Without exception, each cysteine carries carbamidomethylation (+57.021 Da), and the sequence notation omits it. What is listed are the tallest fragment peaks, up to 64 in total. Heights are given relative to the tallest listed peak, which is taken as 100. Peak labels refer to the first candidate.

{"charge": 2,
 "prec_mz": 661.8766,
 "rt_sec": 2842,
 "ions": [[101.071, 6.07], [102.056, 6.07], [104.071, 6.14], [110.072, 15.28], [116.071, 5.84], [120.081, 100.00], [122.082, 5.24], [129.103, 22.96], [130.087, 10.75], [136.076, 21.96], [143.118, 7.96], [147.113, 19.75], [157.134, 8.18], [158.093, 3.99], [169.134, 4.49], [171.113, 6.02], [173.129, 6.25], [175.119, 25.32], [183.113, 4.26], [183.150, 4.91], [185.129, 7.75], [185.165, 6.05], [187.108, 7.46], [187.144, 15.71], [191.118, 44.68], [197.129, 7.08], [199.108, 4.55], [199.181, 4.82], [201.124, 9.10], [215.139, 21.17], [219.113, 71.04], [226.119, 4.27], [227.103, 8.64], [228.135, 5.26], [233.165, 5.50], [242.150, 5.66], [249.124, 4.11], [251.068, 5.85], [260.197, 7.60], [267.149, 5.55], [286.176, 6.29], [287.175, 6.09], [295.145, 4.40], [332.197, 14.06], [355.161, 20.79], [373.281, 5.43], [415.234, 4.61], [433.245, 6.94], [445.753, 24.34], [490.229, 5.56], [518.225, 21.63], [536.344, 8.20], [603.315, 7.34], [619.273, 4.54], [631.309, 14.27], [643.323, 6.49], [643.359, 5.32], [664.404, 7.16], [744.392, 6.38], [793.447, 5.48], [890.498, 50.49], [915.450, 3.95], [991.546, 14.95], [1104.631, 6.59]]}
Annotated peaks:
147.113: y1+
260.197: y2+
373.281: y3+
536.344: y4+
664.404: y5+
793.447: y6+
890.498: y7+
445.753: y7++
991.546: y8+
1104.631: y9+
219.113: b2+
332.197: b3+
433.245: b4+
129.103: y1-H2O+
130.087: y1-NH3+
415.234: b4-H2O+
191.118: a2+
157.134: internal AL-CO
171.113: internal TP-CO
185.129: internal AL
187.144: internal LT-CO
197.129: internal LT-H2O
199.108: internal TP
215.139: internal LT
227.103: internal PE
286.176: internal ALT
355.161: internal PEQ
518.225: internal PEQY
631.309: internal PEQYI
744.392: internal PEQYIL
101.071: imm(Q)
102.056: imm(E)
120.081: imm(F)
136.076: imm(Y)
Possible sequences:
  FALTPEQYILK (0.99)
PTMs: none | Molecular formula: C64H99N13O17 | Monoisotopic mass: 1321.7282 Da | Mass error: +7.9 ppm | Order not fixed by the main ion series: F1-A2

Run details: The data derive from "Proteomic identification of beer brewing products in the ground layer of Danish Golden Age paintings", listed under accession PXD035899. Canvas samples extracted in GuHCl/TCEP/CAA/Tris at 80°C, LysC then trypsin digestion, C18 stage-tip cleanup; nanoLC C18 77 min gradient, DDA on Q Exactive HF (pilot top12, main top10) or Q Exactive HF-X. Conditions of this sample: material: painting ground layer (canvas). Digested with trypsin. These are HCD spectra acquired on Q Exactive HF.